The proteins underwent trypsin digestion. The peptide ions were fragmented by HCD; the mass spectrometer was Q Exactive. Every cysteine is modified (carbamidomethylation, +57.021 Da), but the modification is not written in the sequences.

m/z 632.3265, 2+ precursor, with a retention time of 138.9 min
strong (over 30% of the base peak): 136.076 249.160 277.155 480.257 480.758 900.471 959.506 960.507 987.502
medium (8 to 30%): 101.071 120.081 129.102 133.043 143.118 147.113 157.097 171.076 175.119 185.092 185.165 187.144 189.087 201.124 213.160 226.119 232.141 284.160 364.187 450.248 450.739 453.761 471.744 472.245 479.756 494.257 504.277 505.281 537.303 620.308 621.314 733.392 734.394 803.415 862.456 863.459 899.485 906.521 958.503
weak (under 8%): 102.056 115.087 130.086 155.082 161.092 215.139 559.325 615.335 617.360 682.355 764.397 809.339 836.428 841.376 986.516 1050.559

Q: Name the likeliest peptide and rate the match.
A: {"YLSPGELDQ[Deamidated]IK": "probable, 95%"}

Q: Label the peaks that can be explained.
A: 147.113 [y1+] | 617.360 [y5+] | 803.415 [y7+] | 900.471 [y8+] | 450.739 [y8++] | 987.502 [y9+] | 494.257 [y9++] | 277.155 [b2+] | 364.187 [b3+] | 129.102 [y1-H2O+] | 130.086 [y1-NH3+] | 249.160 [a2+] | 102.056 [Imm-E] | 136.076 [Imm-Y]

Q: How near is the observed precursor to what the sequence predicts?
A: Error -0.8 ppm vs. calculated m/z 632.3270.

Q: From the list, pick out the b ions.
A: b2 and b3.

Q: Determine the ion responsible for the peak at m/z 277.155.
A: The ion b2+ gives the peak at m/z 277.155; it corresponds to the first 2 residues (YL), charge 1+.

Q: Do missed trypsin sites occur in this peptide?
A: Missed sites: 0.